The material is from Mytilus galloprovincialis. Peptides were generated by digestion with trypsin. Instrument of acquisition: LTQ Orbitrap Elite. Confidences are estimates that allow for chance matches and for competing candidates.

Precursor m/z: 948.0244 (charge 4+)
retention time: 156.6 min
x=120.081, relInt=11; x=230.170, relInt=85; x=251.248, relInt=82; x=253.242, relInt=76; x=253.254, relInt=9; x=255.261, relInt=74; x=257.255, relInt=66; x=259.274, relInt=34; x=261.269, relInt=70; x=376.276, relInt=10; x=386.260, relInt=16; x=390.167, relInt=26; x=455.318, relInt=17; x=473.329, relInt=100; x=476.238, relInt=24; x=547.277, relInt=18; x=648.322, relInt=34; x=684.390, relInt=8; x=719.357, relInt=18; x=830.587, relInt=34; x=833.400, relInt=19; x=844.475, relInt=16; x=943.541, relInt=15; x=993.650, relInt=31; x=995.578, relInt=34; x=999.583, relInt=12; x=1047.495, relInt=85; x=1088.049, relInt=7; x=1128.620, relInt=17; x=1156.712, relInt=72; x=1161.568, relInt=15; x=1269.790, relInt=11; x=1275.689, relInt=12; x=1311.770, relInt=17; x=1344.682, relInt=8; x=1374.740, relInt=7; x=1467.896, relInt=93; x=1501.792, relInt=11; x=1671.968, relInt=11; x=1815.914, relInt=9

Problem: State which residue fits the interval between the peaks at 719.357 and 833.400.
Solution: Taking the difference yields 114.043, in agreement with asparagine (N), residue mass 114.043.

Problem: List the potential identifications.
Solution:
1. [TMT6plex]-MDATANDVPK[TMT6plex]PYEVQGFPTIYYK[TMT6plex]PK[TMT6plex] - confident

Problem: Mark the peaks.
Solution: 473.33 -> y2 | 1467.90 -> y8 | 230.17 -> cleaved tag | 1047.50 -> b8 | 1156.71 -> y5 | 995.58 -> PTIYYK[TMT6plex] internal | 830.59 -> y3 | 648.32 -> b4 | 993.65 -> y4 | 390.17 -> PYE internal | 476.24 -> b2 | 833.40 -> b6 | 719.36 -> b5 | 547.28 -> b3 | 455.32 -> y2-H2O | 844.48 -> PK[TMT6plex]PYE internal | 943.54 -> PK[TMT6plex]PYEV internal | 1269.79 -> y6 | 120.08 -> imm. F | 1501.79 -> b10 | 376.28 -> y1 | 684.39 -> YYK[TMT6plex] internal | 1088.05 -> b16²⁺

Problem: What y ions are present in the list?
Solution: y1, y2, y3, y4, y5, y6 and y8.

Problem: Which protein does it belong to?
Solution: Protein disulfide-isomerase (MGAL_10B041861, A0A8B6G1S8), residues 420 to 444.

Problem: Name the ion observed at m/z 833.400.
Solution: At m/z 833.400 the ion is b6, which denotes the first 6 residues (MDATAN), charge 1+.